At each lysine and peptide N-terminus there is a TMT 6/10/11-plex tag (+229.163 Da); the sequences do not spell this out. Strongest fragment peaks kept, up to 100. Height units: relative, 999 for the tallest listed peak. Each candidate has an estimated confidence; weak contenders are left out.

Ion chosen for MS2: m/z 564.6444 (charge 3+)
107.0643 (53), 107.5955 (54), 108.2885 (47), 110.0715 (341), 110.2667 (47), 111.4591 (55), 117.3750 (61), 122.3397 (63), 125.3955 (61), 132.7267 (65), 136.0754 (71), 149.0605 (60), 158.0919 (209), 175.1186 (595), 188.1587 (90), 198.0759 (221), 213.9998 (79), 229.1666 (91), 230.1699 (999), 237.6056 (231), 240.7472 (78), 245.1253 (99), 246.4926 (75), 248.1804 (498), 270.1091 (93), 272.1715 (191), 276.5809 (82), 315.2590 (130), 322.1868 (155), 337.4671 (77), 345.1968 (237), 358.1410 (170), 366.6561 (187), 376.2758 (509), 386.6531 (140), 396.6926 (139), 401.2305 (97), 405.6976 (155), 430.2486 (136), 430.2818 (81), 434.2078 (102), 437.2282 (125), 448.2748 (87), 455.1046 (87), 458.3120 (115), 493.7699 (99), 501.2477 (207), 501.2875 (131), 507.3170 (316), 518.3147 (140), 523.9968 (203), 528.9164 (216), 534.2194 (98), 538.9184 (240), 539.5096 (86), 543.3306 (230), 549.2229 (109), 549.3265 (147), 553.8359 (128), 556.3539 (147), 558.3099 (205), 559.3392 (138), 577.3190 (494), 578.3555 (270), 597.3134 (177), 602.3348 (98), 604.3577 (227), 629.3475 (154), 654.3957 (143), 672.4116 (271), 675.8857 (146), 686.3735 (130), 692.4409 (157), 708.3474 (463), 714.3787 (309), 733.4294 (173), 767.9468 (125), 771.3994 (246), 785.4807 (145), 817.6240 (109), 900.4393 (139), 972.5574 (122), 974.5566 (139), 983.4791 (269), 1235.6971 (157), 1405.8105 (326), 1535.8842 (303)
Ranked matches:
#1 FAEHGETLAMK	0.99
Elemental formula: C70[13C]8H124N16[15N]2O21S; Precursor mass error: -0.3 ppm; Cleavages seen: 9 of 10; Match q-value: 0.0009; Measured neutral mass: 1690.911 Da; Order not shown by the fragments: F1-A2
Fragment ions: y1 376.28 | y2 507.32 | y3 578.36 | y8^2 558.31 | b2 448.27 | b3 577.32 | b4 714.38 | b5 771.40 | b6 900.44 | b7^2 501.25 | b7-H2O 983.48 | a3 549.33 | imm H 110.07 | intact tag 230.17

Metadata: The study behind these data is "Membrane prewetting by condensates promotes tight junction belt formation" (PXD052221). Sample organism: Canis lupus familiaris. Digest: trypsin. Instrument | Orbitrap Fusion Lumos.